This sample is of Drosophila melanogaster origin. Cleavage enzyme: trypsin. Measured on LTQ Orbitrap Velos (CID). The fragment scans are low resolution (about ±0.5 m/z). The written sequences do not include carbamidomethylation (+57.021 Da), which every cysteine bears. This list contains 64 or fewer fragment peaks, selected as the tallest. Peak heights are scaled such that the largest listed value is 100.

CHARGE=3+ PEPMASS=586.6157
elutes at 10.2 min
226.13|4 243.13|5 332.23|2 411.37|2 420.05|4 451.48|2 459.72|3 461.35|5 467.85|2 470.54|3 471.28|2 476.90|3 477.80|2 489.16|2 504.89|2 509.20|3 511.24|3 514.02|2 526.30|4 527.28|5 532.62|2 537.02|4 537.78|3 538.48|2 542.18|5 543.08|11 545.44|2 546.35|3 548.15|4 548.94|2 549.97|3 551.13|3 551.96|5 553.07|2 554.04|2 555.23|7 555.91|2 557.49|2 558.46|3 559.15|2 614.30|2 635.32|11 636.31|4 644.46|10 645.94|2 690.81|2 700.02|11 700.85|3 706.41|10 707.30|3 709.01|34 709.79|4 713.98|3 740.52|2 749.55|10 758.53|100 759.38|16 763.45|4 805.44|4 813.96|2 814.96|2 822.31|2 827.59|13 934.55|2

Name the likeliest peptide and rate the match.
NQVEEHSEVASSEGKK
Match confidence: 99%

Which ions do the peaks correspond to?
758.53 (y14²⁺), 709.01 (y13²⁺), 700.02 (y13-H2O²⁺), 635.32 (y6), 644.46 (y12²⁺), 706.41 (y7), 749.55 (y14-H2O²⁺), 243.13 (b2), 461.35 (y4), 226.13 (b2-NH3), 805.44 (y8), 636.31 (y6 M+1), 707.30 (y7 M+1), 511.24 (y10²⁺), 713.98 (b13²⁺), 471.28 (b4), 467.85 (y9²⁺), 332.23 (y3), 934.55 (y9)

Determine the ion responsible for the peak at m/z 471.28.
The signal at m/z 471.28 is annotated b4: the first 4 residues (NQVE), charge 1+.

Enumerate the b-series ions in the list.
b2, b4 and b13.